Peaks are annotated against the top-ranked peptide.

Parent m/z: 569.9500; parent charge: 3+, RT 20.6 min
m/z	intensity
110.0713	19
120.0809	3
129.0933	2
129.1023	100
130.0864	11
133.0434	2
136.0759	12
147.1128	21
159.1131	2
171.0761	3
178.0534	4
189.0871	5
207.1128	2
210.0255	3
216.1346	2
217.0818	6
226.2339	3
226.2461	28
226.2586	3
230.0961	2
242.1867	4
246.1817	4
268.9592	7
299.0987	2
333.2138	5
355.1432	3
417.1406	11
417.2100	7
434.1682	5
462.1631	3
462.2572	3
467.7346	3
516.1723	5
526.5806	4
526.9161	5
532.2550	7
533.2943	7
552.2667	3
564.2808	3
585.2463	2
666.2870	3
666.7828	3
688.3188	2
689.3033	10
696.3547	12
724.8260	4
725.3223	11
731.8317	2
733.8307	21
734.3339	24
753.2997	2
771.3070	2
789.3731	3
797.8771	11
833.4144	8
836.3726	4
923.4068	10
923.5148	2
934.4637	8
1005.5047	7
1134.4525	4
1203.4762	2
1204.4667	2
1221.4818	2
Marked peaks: 147.11 y1 +K, 246.18 y2 +V, 333.21 y3 +S, 462.26 y4 +E, 533.29 y5 +A, 696.35 y6 +Y, 833.41 y7 +H, 417.21 y7^2, 934.46 y8 +T, 467.73 y8^2, 1005.50 y9 +A, 733.83 y13^2, 797.88 y14^2 +K, 532.26 y14^3, 242.19 b2 +LK, 688.32 b12^2, 731.83 b13^2 +S, 129.10 y1-18, 130.09 y1-17, 724.83 y13-18^2, 725.32 y13-17^2, 789.37 y14-17^2, 564.28 precursor-17^3, 299.10 internal-SNN(-17.03), 462.16 internal-SNN(-17.03)Y, 110.07 imm. H, 136.08 imm. Y, 734.33 y13^2 iso1
Best candidate: LKSNN(-17.03)YATHYAESVK 0.35; or LKSN(-17.03)NYATHYAESVK 0.35
Measured neutral mass: 1706.828 Da

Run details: Sample organism: Homo sapiens. Sample details: material: spinal cord. The protein sample was treated with trypsin for digestion. Note that the data were acquired on Orbitrap Exploris 480 with HCD fragmentation.